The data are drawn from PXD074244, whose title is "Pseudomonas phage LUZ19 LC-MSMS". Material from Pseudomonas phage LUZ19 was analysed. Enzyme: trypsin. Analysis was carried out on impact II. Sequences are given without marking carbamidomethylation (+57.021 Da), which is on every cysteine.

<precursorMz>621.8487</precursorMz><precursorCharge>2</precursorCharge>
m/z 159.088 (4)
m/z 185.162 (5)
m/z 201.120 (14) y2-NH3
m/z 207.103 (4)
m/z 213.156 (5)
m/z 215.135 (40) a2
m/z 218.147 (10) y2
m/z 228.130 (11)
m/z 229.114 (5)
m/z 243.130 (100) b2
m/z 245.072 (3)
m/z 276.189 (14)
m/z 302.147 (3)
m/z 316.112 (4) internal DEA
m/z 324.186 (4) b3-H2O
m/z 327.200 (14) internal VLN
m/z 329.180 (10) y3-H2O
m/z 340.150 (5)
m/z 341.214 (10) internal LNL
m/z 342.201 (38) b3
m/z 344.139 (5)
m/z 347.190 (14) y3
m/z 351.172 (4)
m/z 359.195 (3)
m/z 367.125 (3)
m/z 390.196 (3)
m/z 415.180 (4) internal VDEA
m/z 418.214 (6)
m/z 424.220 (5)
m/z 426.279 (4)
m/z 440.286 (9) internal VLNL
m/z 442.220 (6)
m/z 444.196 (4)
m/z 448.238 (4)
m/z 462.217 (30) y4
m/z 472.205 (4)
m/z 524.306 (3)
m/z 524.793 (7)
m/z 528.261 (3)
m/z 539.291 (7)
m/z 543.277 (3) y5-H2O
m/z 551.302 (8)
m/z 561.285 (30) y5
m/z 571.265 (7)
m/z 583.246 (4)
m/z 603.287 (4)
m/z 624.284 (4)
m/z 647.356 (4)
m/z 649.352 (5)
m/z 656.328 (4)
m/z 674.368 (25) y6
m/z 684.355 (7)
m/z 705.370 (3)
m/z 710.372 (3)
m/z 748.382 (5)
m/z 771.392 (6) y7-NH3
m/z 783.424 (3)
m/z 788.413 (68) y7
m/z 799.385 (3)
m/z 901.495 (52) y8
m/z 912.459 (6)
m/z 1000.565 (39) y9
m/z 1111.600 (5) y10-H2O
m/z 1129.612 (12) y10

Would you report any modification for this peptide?
None to report.

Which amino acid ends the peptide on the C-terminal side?
It is lysine (K).

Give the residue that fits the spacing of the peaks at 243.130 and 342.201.
The spacing comes out at 99.071. That corresponds to valine (V), residue mass 99.068.

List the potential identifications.
LEVLNLVDEAK
Confidence in the match: almost certain, 99%

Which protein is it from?
Head-tail connector protein (gp30, A9J7B4), residues 282 to 292.